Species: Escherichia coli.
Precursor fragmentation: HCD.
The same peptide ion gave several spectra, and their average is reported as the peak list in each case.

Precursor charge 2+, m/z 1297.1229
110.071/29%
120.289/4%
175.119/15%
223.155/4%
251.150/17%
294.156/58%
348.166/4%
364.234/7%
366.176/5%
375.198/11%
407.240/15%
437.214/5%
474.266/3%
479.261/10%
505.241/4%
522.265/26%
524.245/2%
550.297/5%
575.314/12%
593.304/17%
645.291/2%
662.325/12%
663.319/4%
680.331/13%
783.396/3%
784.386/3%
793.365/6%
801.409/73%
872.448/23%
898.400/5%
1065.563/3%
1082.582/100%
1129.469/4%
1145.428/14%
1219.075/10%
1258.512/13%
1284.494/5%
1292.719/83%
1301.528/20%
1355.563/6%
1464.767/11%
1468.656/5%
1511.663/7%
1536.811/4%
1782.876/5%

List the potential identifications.
(carb)-IHLDASMSC(cam)AGDPIPLAPETVAER
Est. probability: 99%

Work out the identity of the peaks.
1082.582 = y_10 | 1292.719 = y_12 | 801.409 = y_7 | 294.156 = b_2 | 110.071 = Imm-H | 522.265 = b_4 | 872.448 = y_8 | 1301.528 = b_12 | 593.304 = b_5 | 251.150 = internal HL | 407.240 = b_3 | 175.119 = y_1 | 680.331 = b_6 | 575.314 = y_5 | 662.325 = b_6-H2O | 1464.767 = y_14 | 375.198 = y_3 | 1219.075 = y_23++ | 1511.663 = b_14 | 793.365 = b_7-H2O | 366.176 = internal HLD | 437.214 = internal HLDA | 1782.876 = y_17 | 898.400 = b_8 | 663.319 = b_6-H2O isotope | 223.155 = internal HL-CO | 1129.469 = b_10 | 784.386 = y_7-NH3 | 474.266 = y_4 | 783.396 = y_7-H2O | 1065.563 = y_10-NH3

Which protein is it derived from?
D-tagatose-1,6-bisphosphate aldolase subunit GatZ (gatZ, P0C8J8), residues 121 to 144.

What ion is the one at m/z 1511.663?
m/z 1511.663 corresponds to b_14, i.e. the first 14 residues (IHLDASMSCAGDPI), charge 1+.